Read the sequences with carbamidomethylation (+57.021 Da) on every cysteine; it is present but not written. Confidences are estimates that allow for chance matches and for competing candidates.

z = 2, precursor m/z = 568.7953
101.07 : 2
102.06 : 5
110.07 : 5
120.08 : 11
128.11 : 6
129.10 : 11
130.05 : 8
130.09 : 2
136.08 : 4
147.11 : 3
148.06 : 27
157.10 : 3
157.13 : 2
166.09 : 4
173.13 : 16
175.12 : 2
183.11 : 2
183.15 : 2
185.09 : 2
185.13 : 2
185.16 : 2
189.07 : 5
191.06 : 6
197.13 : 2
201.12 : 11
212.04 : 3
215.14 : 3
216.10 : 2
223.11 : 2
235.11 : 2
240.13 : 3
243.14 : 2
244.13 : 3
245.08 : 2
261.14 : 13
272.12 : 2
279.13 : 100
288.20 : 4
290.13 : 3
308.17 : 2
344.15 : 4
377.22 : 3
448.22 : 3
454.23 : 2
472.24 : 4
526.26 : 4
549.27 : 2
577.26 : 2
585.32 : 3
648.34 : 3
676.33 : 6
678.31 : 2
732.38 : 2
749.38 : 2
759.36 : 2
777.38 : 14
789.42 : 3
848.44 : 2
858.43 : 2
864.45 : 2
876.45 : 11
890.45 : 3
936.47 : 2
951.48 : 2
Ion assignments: 102.06 [E immonium]; 120.08 [F immonium]; 130.05 [y1-18]; 148.06 [y1]; 173.13 [a2]; 183.11 [b2-18]; 201.12 [b2]; 240.13 [b3-18]; 243.14 [y2-18]; 261.14 [y2]; 344.15 [internal DEV]; 448.22 [internal GFKD]; 472.24 [internal KDEV]; 648.34 [b6]; 732.38 [y6]; 759.36 [b7-18]; 777.38 [b7]; 858.43 [b8-18]; 876.45 [b8]; 936.47 [y8]
Best hit: VTGFKDEVLE (prob. 0.99)
Modified residues: none
Intensity explained: 38%
Backbone bonds with an ion: 6 of 9
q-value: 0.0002
Precursor neutral mass: 1135.576 Da

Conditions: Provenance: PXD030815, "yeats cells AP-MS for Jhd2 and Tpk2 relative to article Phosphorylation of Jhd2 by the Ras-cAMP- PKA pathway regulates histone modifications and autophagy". Organism(s): Saccharomyces cerevisiae. The sample: material: affinity-purified protein complexes from cell lysate; medium: YPD rich medium; time: grown to OD600 1.0; extract: anti-FLAG or IgG bead affinity purification, on-bead trypsin digest. The digestion used trypsin. Setup: Q Exactive HF, HCD.